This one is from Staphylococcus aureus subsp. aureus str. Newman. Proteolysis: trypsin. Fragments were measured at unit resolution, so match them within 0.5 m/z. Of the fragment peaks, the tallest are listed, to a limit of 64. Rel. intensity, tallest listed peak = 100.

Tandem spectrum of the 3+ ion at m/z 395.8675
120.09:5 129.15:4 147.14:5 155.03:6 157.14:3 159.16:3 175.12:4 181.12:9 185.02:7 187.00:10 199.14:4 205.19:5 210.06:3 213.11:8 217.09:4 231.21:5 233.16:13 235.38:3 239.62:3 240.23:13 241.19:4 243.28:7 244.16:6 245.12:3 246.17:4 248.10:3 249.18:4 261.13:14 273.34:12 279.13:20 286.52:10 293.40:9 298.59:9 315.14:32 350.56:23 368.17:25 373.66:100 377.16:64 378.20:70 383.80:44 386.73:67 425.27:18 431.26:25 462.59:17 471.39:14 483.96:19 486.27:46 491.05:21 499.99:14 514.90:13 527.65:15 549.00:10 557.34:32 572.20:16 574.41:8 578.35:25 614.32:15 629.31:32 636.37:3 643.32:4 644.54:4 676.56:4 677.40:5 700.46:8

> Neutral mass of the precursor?
1184.581 Da, calculated as (m/z − 1.00728) × 3.

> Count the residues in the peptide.
Residues: 10.

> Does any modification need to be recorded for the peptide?
No modification to report.

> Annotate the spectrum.
imm F 120.09 | y1 147.14 | y3^2 213.11 | b5^2 279.13 | y5^2 315.14 | y6^2 350.56 | y3 425.27 | b4 486.27 | b5 557.34 | y4 572.20 | b6 614.32 | y5 629.31 | y6 700.46

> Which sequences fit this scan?
- RISEAGFDYK | 98%

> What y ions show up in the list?
y1, y3, y4, y5 and y6.

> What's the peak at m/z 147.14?
m/z 147.14 represents y1, namely the last residue (K), charge 1+.

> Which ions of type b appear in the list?
b4, b5 and b6.

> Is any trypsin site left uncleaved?
1, after R1.